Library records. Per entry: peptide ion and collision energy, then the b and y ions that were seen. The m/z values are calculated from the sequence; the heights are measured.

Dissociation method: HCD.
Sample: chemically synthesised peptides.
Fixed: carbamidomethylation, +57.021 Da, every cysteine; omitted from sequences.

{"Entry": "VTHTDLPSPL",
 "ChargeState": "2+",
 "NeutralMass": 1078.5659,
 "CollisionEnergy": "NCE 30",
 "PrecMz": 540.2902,
 "mzs": [229.155,316.187,338.182,382.701,413.239,426.217,439.230,474.743,554.257,667.341,764.394,851.426],
 "intensities": [100,4,3,2,3,1,3,1,10,27,2,16],
 "label": ["y2","y3","b3","b7++","y4","b8++","b4","b9++","b5","b6","b7","b8"]}

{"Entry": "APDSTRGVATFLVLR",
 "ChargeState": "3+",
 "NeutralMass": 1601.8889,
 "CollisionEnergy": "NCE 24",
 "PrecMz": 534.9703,
 "mzs": [169.097,284.124,288.203,324.216,374.739,387.271,392.701,428.220,478.743,500.355,552.278,608.820,616.877,647.424,660.393,717.907,748.472,766.433,819.509,855.432],
 "intensities": [21,5,5,11,11,26,26,21,16,37,16,5,5,21,21,100,11,26,11,5],
 "label": ["b2","b3","y2","y5++","y6++","y3","b8++","b9++","b10++","y4","b11++","b12++","y11++","y5","y12++","y13++","y6","y14++","y7","b9"]}

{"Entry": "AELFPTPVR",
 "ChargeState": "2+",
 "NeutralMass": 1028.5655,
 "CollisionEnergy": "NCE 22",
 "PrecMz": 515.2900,
 "mzs": [201.087,285.174,314.171,358.708,371.240,415.250,461.239,472.288,569.341,716.409,829.493],
 "intensities": [22,11,42,8,2,4,17,2,100,23,13],
 "label": ["b2","y5++","b3","y6++","y3","y7++","b4","y4","y5","y6","y7"]}

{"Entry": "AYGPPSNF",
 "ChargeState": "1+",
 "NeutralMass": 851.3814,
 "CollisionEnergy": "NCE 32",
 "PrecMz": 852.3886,
 "mzs": [235.108,280.129,292.129,389.182,464.214,486.235,561.267,573.267,618.288,687.310],
 "intensities": [3,3,12,5,23,3,100,7,23,5],
 "label": ["b2","y2","b3","b4","y4","b5","y5","b6","y6","b7"]}

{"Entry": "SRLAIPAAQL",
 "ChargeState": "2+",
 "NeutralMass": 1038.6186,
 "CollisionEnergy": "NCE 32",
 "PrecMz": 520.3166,
 "mzs": [132.102,244.140,260.160,319.703,331.198,355.221,390.740,428.262,454.769,499.287,541.346,612.372,638.398,709.436,780.473,908.531],
 "intensities": [9,4,11,30,3,11,13,16,1,18,100,2,1,85,72,16],
 "label": ["y1","b2","y2","b6++","y3","b7++","b8++","b4","b9++","y5","b5","y6","b6","b7","b8","b9"]}